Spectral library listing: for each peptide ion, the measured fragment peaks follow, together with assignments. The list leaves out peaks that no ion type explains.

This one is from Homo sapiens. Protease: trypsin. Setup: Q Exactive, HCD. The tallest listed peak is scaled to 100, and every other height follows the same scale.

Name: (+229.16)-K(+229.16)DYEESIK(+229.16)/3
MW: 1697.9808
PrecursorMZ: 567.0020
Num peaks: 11
102.06 11 imm(E)
230.17 100 whole tag
351.73 61 b2(2+)
376.28 79 y1
489.36 10 y2
497.78 10 b4(2+)
562.31 14 b5(2+)
576.40 15 y3
605.82 13 b6(2+)
705.43 12 y4
997.54 15 y6
How sure: very strong